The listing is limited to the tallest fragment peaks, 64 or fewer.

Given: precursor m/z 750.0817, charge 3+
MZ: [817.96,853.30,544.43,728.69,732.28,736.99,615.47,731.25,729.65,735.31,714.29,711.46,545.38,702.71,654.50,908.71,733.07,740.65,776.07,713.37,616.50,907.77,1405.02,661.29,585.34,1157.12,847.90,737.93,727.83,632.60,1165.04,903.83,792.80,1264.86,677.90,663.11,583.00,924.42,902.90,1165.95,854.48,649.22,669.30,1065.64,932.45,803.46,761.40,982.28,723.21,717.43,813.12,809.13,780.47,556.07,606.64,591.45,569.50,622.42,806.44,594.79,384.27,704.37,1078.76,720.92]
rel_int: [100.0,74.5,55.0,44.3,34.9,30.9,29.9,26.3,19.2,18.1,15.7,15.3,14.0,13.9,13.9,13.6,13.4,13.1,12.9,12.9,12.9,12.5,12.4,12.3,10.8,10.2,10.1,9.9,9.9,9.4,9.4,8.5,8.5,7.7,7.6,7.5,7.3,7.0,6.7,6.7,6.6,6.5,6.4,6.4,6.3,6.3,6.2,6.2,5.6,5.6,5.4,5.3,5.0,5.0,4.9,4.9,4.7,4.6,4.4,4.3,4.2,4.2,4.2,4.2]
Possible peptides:
  VGLNPAEVGDIVVGTVLAPGSQR (90%)
Modified residues: none | Calculated monoisotopic mass: 2247.2223 Da | Mass error: +0.4 ppm | Share of listed intensity explained: 51% | Bonds covered: 10 of 22 | Neutral mass: 2247.223 Da | Order taken from the database: V1-N4, P5-V8, G9-D10, T15-V16, P19-R23
Interpreted peaks:
b17^2+: 817.96
b18^2+: 853.30
y5: 544.43
y7: 728.69
y6: 615.47
y7 isotope: 729.65
y15^2+: 735.31
b15^2+ or y7-NH3: 711.46
y5 isotope: 545.38
b15-H2O^2+: 702.71
y6 isotope: 616.50
b14^2+: 661.29
b13^2+: 632.60
b12^2+: 583.00
y13^2+: 649.22
b11: 1065.64
b8: 780.47
b4: 384.27

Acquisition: Source species: Selaginella moellendorffii. Recorded for this sample: run type: fraction series; material: green tissue; extract: native protein extract, size exclusion chromatography; fraction: SEC fraction 03. The proteins underwent trypsin digestion. Spectra from Orbitrap Fusion Lumos. Fragment masses are of low resolution, good to about 0.5 m/z.